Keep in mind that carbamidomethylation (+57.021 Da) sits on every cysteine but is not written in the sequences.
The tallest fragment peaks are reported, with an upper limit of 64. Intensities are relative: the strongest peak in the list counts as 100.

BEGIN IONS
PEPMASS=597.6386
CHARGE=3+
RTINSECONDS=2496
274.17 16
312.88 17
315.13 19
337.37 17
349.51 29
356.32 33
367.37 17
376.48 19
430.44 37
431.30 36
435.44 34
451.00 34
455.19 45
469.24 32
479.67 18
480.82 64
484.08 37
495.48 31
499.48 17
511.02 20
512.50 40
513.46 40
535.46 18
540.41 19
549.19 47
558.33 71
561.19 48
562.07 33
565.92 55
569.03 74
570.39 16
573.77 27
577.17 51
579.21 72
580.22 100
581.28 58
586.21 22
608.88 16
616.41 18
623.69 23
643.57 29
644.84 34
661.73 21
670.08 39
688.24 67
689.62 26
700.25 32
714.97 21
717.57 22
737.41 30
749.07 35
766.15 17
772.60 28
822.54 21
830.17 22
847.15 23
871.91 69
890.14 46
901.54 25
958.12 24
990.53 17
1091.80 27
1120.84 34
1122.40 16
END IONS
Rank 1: DAMENGVLAGYPLVDVK (98%)
Mass error: +1.1 ppm; Share of listed intensity explained: 13%; Bonds covered: 6 of 16; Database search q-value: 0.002; Protein match: Elongation factor G (fusA, A0A2T5IP98); Residues: 547-563; Organism: Trichococcus patagoniensis; Order not fixed by the main ion series: D1-M3, E4-L8, P12-V16
Assignments:
b9^2: 451.00
b10^2: 479.67
b11^2: 561.19
y6: 670.08
y14^2: 737.41
b16^2: 822.54
b8: 830.17
y8: 890.14
b10: 958.12

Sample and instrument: Organism of origin: Trichococcus patagoniensis. Sample conditions: strain: DSM 18806T; material: cells; treatment: growth at 30 °C; extract: French press lysate, in-gel tryptic digest; fraction: gel slice a. Protease used: trypsin. Setup: LTQ Orbitrap, CID. Fragment m/z values are accurate only to about 0.5.